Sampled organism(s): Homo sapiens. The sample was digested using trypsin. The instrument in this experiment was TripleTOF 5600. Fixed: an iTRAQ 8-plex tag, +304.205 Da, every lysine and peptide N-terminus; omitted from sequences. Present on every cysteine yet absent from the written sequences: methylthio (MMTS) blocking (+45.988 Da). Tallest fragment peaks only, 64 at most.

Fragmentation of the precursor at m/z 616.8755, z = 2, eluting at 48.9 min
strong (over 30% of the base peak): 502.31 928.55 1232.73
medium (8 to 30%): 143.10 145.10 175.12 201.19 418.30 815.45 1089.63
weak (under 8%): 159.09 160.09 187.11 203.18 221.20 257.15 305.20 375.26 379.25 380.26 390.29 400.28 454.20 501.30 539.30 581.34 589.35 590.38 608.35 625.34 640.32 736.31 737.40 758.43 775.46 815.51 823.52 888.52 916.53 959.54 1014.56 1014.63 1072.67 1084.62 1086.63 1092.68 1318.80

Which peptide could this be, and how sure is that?
LGNWLAVR - very strong

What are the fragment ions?
175.12 y1 | 758.43 y6 | 815.45 y7 | 418.30 b1 | 775.46 b4 | 888.52 b5 | 390.29 a1 | 608.35 parent-NH3++ | 159.09 immonium W

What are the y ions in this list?
y1, y6 and y7.

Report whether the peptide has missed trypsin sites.
No missed cleavages.

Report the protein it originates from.
Tight junction protein 2 (TJP2, Q9UDY2), residues 642 to 649.